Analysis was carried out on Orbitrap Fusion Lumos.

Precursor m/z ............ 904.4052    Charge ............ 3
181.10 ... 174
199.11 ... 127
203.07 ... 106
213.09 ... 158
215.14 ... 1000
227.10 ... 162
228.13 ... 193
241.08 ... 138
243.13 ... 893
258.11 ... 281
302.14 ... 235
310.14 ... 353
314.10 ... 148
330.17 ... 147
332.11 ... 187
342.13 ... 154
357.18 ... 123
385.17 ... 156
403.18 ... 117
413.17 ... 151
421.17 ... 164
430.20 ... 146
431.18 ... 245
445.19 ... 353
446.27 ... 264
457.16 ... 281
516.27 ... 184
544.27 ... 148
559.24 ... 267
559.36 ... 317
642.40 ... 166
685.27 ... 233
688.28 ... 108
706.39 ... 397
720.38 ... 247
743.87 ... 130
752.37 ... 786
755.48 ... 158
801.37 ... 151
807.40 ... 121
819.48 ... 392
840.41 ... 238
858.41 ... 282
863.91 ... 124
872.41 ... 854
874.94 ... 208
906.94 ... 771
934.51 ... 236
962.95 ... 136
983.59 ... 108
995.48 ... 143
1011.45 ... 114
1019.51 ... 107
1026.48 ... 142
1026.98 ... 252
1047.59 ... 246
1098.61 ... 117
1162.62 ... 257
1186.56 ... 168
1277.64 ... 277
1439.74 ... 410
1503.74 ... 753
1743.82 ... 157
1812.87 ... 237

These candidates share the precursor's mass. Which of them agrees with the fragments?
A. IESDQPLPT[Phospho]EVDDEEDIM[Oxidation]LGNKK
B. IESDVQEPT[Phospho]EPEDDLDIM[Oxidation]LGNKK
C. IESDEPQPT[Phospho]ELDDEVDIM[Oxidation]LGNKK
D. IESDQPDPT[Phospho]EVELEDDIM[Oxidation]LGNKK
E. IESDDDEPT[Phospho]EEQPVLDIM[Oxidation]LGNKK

Best fit: B
The matched b and y ions number 8 for A, 15 for B, 10 for C, 8 for D and 9 for E.

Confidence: 99%
Ion assignments: 215.14 a2, 243.13 b2, 752.37 y13^2, 906.94 y16-H3PO4^2, 1503.74 y13, 1439.74 y13-CH4SO, 706.39 y6, 819.48 y7, 445.19 b4, 559.36 y5, 858.41 y15-H3PO4^2, 258.11 internal QE, 457.16 internal PEDD, 1277.64 y11, 446.27 y4, 1162.62 y10, 720.38 y13-CH4SO^2, 1047.59 y9, 431.18 internal ESDV, 1812.87 y16-H3PO4, 934.51 y8, 302.14 internal SDV, 685.27 internal PEDDLD, 228.13 internal VQ, 332.11 internal ESD, 516.27 a5, 642.40 y6-CH4SO, 227.10 internal EP, 755.48 y7-CH4SO, 342.13 internal PED, 801.37 b7, 544.27 b5, 314.10 internal ESD-H2O, 330.17 b3, 430.20 internal SDVQ, 743.87 y13-NH3^2, 199.11 internal EP-CO, 357.18 internal VQE, 1098.61 y10-CH4SO, 1011.45 y17-H2O^2, 983.59 y9-CH4SO, 203.07 internal SD